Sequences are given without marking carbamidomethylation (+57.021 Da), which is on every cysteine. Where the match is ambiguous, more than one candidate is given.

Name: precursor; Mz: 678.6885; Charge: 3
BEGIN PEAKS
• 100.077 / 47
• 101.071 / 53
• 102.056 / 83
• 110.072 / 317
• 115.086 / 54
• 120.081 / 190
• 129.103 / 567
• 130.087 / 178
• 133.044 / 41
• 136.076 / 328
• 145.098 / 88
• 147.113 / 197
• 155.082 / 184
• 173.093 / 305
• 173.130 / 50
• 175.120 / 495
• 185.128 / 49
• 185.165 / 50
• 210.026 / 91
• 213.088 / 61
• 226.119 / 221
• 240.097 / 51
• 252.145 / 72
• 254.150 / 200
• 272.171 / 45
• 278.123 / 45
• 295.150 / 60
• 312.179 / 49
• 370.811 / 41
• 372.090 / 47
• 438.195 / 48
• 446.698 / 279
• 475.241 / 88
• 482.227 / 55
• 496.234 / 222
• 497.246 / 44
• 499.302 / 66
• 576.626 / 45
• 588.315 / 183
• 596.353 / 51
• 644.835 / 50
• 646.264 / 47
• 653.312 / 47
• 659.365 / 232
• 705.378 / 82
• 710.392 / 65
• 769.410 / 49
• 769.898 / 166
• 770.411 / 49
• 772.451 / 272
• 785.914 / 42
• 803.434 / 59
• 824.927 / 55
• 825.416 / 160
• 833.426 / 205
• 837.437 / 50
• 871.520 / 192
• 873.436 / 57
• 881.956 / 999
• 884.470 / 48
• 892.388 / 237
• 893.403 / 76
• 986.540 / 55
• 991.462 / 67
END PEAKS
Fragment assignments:
101.07 → immonium Q
102.06 → immonium E
110.07 → immonium H
136.08 → immonium Y
145.10 → a2
155.08 → b2-H2O
173.09 → b2
175.12 → y1
185.13 → internal IA
226.12 → internal PQ
254.15 → b3-H2O
295.15 → y2-NH3
312.18 → y2
475.24 → y3
659.37 → y5
769.41 → y12²⁺
772.45 → y6
824.93 → y13-NH3²⁺
833.43 → y13²⁺
871.52 → y7
873.44 → y14-NH3²⁺
881.96 → y14²⁺
986.54 → y8
Possible sequences: {"ATVPQEERHDVIALYHR": "99%"}
Mods: none
Chemical formula: C89H140N28O27
Theoretical neutral mass: 2033.0443 Da
Error: -0.3 ppm
Bonds covered: 11 of 16
Species: Homo sapiens
Observed mass: 2033.044 Da

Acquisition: The sample was obtained from Homo sapiens. The sample: material: ejaculated spermatozoa. Protease used: trypsin. Fragmentation technique: HCD.